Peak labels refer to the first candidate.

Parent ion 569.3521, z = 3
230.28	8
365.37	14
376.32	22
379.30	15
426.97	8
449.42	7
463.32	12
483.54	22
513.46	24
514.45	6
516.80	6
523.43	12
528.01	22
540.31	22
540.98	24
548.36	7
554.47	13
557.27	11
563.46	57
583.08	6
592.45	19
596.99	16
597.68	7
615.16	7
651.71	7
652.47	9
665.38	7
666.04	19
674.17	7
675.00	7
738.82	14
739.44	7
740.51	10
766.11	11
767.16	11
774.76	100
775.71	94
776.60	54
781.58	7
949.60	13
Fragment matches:
| m/z | ion |
|---|---|
| 376.32 | y1+ |
| 523.43 | y2+ |
| 652.47 | y3+ |
| 781.58 | y4+ |
| 426.97 | y5++ |
| 949.60 | y6+ |
| 379.30 | b3++ |
| 463.32 | b5++ |
| 528.01 | b6++ |
| 592.45 | b7++ |
| 666.04 | b8++ |
| 740.51 | b3-NH3+ |
| 563.46 | parent-H2O+++ |
Suggested sequence: (tmt)-GK(tmt)LPAEEFK(tmt)
Confidence in the match: very strong
Runners-up: -
PTMs: a TMT 6/10/11-plex tag on the N-terminus, a TMT 6/10/11-plex tag on K2 and a TMT 6/10/11-plex tag on K9
Calculated monoisotopic mass: 1705.0383 Da
Precursor error: -2.2 ppm
Explained intensity: 30%
Bonds covered: 6 of 8
Protein match: Bifunctional polynucleotide phosphatase/kinase (PNKP, Q96T60)
Species: Homo sapiens
Neutral mass: 1705.034 Da
Stretches of unproven order: G1-L3

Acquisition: The analysed material came from Homo sapiens. Protease used: trypsin. Acquired on Orbitrap Fusion Lumos with CID. The fragment scans are low resolution (about ±0.5 m/z).